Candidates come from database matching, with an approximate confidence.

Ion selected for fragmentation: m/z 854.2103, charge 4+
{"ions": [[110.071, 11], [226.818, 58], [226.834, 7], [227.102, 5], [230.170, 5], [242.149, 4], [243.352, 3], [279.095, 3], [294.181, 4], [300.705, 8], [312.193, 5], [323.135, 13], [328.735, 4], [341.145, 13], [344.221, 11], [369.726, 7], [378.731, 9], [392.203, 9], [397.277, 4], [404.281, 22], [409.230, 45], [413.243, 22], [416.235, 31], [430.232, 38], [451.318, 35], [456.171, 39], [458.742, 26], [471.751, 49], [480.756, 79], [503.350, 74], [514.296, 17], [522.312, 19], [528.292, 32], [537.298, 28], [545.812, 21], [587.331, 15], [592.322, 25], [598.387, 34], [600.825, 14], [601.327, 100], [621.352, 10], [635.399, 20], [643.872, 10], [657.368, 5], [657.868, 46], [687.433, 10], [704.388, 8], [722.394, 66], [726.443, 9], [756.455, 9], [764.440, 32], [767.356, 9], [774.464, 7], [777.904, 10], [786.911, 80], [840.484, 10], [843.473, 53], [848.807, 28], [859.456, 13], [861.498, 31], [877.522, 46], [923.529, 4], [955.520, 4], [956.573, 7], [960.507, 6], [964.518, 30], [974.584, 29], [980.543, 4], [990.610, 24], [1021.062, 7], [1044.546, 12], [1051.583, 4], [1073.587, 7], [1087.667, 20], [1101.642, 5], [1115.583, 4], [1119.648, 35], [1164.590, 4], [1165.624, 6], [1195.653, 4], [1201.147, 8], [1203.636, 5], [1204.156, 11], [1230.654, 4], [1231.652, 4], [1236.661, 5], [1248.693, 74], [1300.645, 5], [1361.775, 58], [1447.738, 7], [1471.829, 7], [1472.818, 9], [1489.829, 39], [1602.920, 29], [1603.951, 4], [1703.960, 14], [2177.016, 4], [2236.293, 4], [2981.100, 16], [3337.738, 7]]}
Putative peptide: (+304.21)-VVPSSSLIPENDPTLLFANAGM(+15.99)NQFK(+304.21)
Reliability: 0.99
PTMs: a TMTpro tag on the N-terminus, oxidation on M22 and a TMTpro tag on K26 | Molecular formula: C141[13C]14H247N33[15N]4O46S | Calculated mass: 3412.8198 Da | Source protein: Alanine--tRNA ligase (alaS, P61698) | Protein positions: 21-46 | Measured neutral mass: 3412.812 Da
Matched peaks:
404.281: b1
451.318: y1
503.350: b2
598.387: y2
687.433: b4
726.443: y3
756.455: b5-H2O
774.464: b5
840.484: y4
861.498: b6
923.529: y5-CH4SO
956.573: b7-H2O
974.584: b7
980.543: y6-CH4SO
1044.546: y6
1051.583: y7-CH4SO
1087.667: b8
1115.583: y7
1165.624: y8-CH4SO
1236.661: y9-CH4SO
1300.645: y9
1447.738: y10
Likely co-fragmented peptide: (+304.21)-TTNTHTLQIEEILELLPHR [z=3] - y3 409.230, y4 522.312, b3 621.352, y5 635.399, b4 722.394, y6 764.440, b5 859.456, y7 877.522, b6 960.507, y8 990.610, b7 1073.587, y9 1119.648, y10 1248.693, y11 1361.775, y12 1489.829, y13 1602.920, y14 1703.960

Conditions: The sample analysed here came from Bdellovibrio bacteriovorus HD100. Sample details: strain: HD100 and K-12 MG1655; material: cell pellet; genotype: wild type; medium: Ca/HEPES buffer. The protein sample was treated with trypsin for digestion. The measurements were made on Orbitrap Fusion Lumos.